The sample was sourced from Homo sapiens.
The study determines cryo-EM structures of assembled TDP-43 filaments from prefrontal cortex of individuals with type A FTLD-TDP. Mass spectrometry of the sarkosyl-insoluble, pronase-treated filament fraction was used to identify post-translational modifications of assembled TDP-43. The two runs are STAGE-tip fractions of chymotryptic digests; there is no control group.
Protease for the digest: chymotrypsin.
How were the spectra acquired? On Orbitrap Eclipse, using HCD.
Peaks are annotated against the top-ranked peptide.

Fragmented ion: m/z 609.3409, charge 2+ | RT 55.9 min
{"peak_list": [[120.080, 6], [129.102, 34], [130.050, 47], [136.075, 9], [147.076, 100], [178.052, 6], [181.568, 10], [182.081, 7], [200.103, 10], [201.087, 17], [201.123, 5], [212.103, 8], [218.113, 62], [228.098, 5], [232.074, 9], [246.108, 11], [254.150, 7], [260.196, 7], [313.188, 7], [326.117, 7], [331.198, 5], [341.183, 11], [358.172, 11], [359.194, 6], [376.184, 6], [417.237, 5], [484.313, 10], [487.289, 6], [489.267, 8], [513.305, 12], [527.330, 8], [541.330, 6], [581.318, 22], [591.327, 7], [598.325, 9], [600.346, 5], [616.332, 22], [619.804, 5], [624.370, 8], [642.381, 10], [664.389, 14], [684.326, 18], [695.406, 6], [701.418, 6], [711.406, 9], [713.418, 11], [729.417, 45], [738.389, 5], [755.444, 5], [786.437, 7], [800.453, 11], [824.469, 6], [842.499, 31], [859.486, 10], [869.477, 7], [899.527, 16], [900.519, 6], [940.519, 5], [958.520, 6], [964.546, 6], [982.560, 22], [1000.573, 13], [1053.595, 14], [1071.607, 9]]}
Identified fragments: 130.05 y1-NH3 | 147.08 y1 | 200.10 y2-H2O | 201.09 y2-NH3 | 218.11 y2 | 228.10 b3-H2O | 246.11 b3 | 331.20 a4 | 341.18 b4-H2O | 358.17 y4-H2O | 359.19 b4 | 376.18 y4 | 484.31 int. IKEI | 487.29 b5 | 489.27 y5 | 598.33 b6-H2O | 600.35 precursor-H2O^2+ | 616.33 b6 | 701.42 a7 | 711.41 b7-H2O | 729.42 b7 | 842.50 b8 | 859.49 y8 | 899.53 b9 | 982.56 b10-H2O | 1000.57 b10 | 1053.60 b11-H2O | 1071.61 b11
Peptide candidates: {"SGTIKEILGTAQ": "almost certain, 99%"}
Calculated mass: 1216.6663 Da; Error: +0.8 ppm; Cleavages seen: 9 of 11; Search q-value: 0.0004; From protein: Large ribosomal subunit protein uL11 (RPL12, P30050); Residues: 126-137; Protein's organism: Homo sapiens